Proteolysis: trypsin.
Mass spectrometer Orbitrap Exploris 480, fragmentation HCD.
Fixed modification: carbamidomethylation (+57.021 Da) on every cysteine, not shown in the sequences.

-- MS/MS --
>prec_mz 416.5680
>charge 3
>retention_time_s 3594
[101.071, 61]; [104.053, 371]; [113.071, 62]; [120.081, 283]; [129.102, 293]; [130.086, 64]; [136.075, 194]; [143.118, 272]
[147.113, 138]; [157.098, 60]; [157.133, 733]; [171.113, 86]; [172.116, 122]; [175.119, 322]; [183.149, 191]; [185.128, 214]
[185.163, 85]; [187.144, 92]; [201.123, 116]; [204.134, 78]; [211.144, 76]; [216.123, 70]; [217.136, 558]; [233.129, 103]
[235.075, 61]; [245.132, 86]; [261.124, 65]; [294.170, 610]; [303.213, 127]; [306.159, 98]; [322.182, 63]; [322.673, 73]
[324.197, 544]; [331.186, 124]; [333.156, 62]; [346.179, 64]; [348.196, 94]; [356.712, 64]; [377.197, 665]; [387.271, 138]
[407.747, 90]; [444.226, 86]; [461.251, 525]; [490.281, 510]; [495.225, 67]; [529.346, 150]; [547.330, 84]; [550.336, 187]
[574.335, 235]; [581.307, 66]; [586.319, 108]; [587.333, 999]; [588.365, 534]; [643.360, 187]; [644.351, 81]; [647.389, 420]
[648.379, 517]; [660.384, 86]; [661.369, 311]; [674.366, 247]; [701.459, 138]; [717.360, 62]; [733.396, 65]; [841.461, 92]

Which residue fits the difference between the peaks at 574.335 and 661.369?
The gap is 87.034, which matches serine (S), residue mass 87.032.

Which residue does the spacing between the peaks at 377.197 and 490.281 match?
The difference is 113.084, which corresponds to leucine or isoleucine (L/I), residue mass 113.084.

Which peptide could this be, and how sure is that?
  KGQFLSPLAMR (prob. 99%)

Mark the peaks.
{"101.071": "immonium Q", "104.053": "immonium M", "120.081": "immonium F", "157.133": "LA-CO internal", "175.119": "y1", "183.149": "PL-CO internal", "185.128": "LA internal", "201.123": "LS internal", "211.144": "PL internal", "294.170": "y5++", "306.159": "y2", "322.182": "b6-H2O++", "322.673": "b6-NH3++", "331.186": "b6++", "333.156": "GQF internal", "377.197": "y3", "444.226": "b4-NH3", "461.251": "b4", "490.281": "y4", "574.335": "b5", "587.333": "y5", "643.360": "b6-H2O", "661.369": "b6", "674.366": "y6"}

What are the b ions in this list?
b4, b5 and b6.

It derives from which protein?
3-deoxy-8-phosphooctulonate synthase (DWW10_02560, A0A412YHS1, Bacteroides intestinalis), residues 132 to 142 (shared; other genes: 4).

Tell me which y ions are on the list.
y1, y2, y3, y4, y5 and y6.